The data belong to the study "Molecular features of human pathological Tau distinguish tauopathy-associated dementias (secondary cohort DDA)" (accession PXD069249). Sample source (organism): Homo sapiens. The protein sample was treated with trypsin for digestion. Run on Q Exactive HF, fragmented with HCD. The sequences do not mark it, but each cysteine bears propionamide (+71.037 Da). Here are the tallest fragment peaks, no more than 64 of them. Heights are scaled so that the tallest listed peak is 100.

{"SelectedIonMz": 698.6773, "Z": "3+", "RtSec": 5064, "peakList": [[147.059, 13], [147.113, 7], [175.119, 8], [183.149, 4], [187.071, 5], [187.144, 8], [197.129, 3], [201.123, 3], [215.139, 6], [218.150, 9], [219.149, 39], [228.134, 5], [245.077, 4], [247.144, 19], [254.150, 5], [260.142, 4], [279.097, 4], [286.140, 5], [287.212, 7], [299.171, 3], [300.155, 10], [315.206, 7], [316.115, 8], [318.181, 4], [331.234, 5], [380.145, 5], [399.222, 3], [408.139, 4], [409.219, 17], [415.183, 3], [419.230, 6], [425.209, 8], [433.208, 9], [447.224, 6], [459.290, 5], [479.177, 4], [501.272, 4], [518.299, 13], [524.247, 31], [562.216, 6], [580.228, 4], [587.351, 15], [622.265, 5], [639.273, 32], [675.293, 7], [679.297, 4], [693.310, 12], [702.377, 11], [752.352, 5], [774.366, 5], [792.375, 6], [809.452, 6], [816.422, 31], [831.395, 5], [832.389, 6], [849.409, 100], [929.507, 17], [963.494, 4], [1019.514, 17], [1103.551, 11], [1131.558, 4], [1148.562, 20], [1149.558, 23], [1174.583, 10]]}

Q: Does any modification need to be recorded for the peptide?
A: No, none.

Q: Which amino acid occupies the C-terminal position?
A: K = lysine.

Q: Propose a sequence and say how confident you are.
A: LTYDEAVQACLNDGAQIAK 0.99

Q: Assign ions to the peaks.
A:
| m/z | ion |
|---|---|
| 816.422 | y8 |
| 929.507 | y9 |
| 587.351 | y6 |
| 693.310 | b6 |
| 1103.551 | y10 |
| 702.377 | y7 |
| 1174.583 | y11 |
| 300.155 | internal-EAV |
| 218.150 | y2 |
| 316.115 | internal-DEA |
| 187.144 | a2 |
| 675.293 | b6-H2O |
| 147.113 | y1 |
| 792.375 | b7 |
| 215.139 | b2 |
| 622.265 | b5 |
| 380.145 | internal-TYD |
| 774.366 | b7-H2O |
| 459.290 | y4 |
| 331.234 | y3 |
| 479.177 | internal-YDEA |
| 408.139 | internal-YDE |
| 197.129 | b2-H2O |
| 415.183 | internal-DEAV |
| 299.171 | internal-AVQ |
| 201.123 | y2-NH3 |

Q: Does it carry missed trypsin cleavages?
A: Zero missed sites.

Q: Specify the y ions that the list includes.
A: y1, y2, y3, y4, y6, y7, y8, y9, y10 and y11.

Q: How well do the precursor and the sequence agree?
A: Computed m/z 698.6772, giving +0.1 ppm error.